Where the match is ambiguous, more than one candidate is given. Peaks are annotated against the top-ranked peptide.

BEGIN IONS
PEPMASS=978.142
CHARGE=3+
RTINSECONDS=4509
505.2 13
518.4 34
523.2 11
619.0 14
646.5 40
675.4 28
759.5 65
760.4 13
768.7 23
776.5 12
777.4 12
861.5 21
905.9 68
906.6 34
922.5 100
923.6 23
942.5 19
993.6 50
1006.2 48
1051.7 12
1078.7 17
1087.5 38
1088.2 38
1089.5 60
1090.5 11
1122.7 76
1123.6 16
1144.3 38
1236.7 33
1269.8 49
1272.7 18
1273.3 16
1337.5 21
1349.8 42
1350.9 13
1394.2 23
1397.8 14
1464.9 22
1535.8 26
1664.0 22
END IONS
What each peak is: 505.2 = b4-H2O, 518.4 = y4, 523.2 = b4, 619.0 = b10++, 646.5 = y5, 675.4 = b11++, 759.5 = y6, 760.4 = y6 M+1, 768.7 = b13++, 861.5 = b7, 905.9 = b15++, 922.5 = y7, 923.6 = y7 M+1, 942.5 = b8-H2O, 993.6 = y8, 1006.2 = b17++, 1078.7 = b18-H2O++, 1087.5 = b18++, 1089.5 = b9, 1090.5 = b9 M+1, 1122.7 = y9, 1123.6 = y9 M+1, 1144.3 = b19++, 1236.7 = b10, 1269.8 = y10, 1272.7 = b21++, 1337.5 = b22++, 1349.8 = b11, 1350.9 = b11 M+1, 1397.8 = y11, 1464.9 = b12, 1535.8 = b13, 1664.0 = b14
Proposed peptide: EDS[+27.9949]YKPIVEFIDAQFEAYLQEELK
Conf.: tentative
Lower-ranked matches: [+27.9949]-EDSYKPIVEFIDAQFEAYLQEELK - doubtful; EDSYK[+27.9949]PIVEFIDAQFEAYLQEELK - doubtful
Neutral mass: 2931.404 Da

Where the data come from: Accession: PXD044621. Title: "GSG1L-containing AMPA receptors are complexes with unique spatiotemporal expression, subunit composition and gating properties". The biological source of the sample is Rattus norvegicus. Protease for the digest: trypsin. Instrument of acquisition: LTQ Orbitrap Elite. Low-resolution MS/MS; allow 0.5 m/z on fragment masses.